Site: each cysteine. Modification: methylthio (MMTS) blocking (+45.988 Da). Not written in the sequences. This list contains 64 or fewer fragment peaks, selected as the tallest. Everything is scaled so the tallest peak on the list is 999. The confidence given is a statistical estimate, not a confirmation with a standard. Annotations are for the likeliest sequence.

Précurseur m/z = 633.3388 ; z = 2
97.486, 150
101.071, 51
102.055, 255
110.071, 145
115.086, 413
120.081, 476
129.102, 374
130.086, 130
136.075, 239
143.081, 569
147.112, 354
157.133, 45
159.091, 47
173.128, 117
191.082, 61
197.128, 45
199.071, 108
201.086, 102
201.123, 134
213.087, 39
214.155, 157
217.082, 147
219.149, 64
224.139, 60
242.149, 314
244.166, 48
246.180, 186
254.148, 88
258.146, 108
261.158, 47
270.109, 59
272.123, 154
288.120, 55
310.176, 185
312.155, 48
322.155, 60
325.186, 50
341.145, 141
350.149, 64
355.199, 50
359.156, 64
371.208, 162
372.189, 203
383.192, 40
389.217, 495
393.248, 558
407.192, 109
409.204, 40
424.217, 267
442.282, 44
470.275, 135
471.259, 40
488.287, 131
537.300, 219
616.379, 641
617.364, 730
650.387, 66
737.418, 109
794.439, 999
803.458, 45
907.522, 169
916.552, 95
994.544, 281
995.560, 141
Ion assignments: 102.055 = immonium E, 115.086 = a2, 129.102 = y1-18, 130.086 = y1-17, 136.075 = immonium Y, 143.081 = b2, 147.112 = y1, 173.128 = int(SL-28), 199.071 = int(ES-18), 201.086 = int(AE), 201.123 = int(SL), 217.082 = int(ES), 258.146 = int(SLG), 270.109 = int(AES-18), 272.123 = b3, 288.120 = int(AES), 310.176 = y2, 341.145 = b4-18, 359.156 = b4, 407.192 = y3-17, 424.217 = y3, 537.300 = y4, 650.387 = y5, 737.418 = y6, 794.439 = y7, 907.522 = y8
Best hit: AAESLGSLLNYK (secure, 99%)
Formula: C56H92N14O19
Mass error: -2.6 ppm
Share of listed intensity explained: 48%
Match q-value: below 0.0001
Species: Saccharomyces cerevisiae

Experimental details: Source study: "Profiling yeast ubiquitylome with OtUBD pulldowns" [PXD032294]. Sample organism: Saccharomyces cerevisiae. The peptides result from digestion with trypsin. Data were collected on Q Exactive.